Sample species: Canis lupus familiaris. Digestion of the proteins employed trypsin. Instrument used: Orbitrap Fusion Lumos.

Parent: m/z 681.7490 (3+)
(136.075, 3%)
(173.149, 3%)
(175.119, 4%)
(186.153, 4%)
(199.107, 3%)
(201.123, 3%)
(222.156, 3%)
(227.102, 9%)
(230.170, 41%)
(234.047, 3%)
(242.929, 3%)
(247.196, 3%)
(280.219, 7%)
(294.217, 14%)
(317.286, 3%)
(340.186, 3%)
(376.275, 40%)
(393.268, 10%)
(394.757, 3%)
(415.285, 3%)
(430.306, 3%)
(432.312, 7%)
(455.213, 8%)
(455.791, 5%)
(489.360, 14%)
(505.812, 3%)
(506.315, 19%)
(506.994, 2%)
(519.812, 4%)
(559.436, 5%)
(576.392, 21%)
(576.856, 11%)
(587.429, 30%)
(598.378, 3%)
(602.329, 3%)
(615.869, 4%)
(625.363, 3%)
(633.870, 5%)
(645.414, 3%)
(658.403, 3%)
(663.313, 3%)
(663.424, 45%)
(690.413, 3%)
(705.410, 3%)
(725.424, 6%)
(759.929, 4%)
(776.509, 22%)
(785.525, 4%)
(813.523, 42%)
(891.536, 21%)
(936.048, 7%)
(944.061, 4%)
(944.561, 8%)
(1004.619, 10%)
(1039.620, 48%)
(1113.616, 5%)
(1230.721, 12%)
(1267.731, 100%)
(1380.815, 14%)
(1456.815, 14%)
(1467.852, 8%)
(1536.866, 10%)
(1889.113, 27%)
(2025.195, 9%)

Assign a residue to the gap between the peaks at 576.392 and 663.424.
Delta = 87.032; match: serine (S) (residue mass 87.032).

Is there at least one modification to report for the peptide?
Yes. The peptide carries the following: a TMT 6/10/11-plex tag on the N-terminus, a TMT 6/10/11-plex tag on K1 and a TMT 6/10/11-plex tag on K12.

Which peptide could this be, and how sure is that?
[+229.1629]-K[+229.1629]PEPELDLSSIK[+229.1629] 0.99

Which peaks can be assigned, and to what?
199.11	internal PE-CO
201.12	internal LS
227.10	internal PE
230.17	whole tag
294.22	b1++
340.19	internal PEL
376.28	y1+
455.21	internal PELD
455.79	b4++
489.36	y2+
559.44	a1+
576.39	y3+
576.86	b6++
587.43	b1+
625.36	b7-H2O++
645.41	y4-H2O+
663.42	y4+
725.42	b9-H2O++
776.51	y5+
785.53	a3+
813.52	b3+
891.54	y6+
1004.62	y7+
1039.62	b5+
1230.72	y9+
1267.73	b7+
1380.82	b8+
1456.82	y11+
1467.85	b9+
1536.87	b10-H2O+